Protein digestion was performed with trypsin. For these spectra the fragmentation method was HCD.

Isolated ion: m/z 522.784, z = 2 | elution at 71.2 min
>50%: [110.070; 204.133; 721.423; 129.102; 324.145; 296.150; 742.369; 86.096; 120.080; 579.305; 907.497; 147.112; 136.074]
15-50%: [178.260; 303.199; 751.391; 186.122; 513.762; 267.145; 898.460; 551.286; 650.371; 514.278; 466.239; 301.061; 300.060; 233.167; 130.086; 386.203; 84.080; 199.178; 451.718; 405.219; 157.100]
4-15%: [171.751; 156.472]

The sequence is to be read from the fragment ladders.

Precursor m/z = 522.784, charge = 2+, neutral mass = 1043.553 Da.

In the y series, reading runs from the C-terminus and begins at water plus a proton (19.018):
y1 147.112: +128.094 = K
y2 204.133: +57.021 = G
y3 303.199: +99.066 = V
y ion 721.423: +418.224 = a gap, not read here
y ion 907.497: +186.074 = W
From the final y ion to the full peptide (MH+): 137.06 = H

b ions read from the N-terminal end; the starting point is a proton (1.007):
b2 324.145: +323.138 = possibly H + W (order not shown)
b ion 579.305: +255.160 = possibly R + V (order not shown)
b ion 742.369: +163.064 = Y
b ion 898.460: +156.091 = possibly R, or G + V (order not shown)
From the last b ion up to MH+ less water: 128.09 = K

What the steps support is HW(255.160 Da)YVGK; they leave the rest open.

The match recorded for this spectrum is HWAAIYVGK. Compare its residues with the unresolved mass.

255.160 Da is AAI, whose residues add up to 255.158.
Total: 1043.555 Da calculated, 1043.553 Da from the precursor.

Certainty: confident
Explained peaks: 147.11 [y(1) +K] | 204.13 [y(2) +G] | 303.20 [y(3) +V] | 721.42 [y(7)] | 907.50 [y(8) +W] | 324.15 [b(2) +HW] | 579.31 [b(5) +AAI] | 742.37 [b(6) +Y] | 898.46 [b(8) +VG] | 129.10 [y(1)-H2O] | 130.09 [y(1)-NH3] | 186.12 [y(2)-H2O] | 296.15 [a(2)] | 514.28 [precursor-NH3++] | 84.08 [imm K-NH3] | 86.10 [imm L/I] | 110.07 [imm H] | 136.07 [imm Y]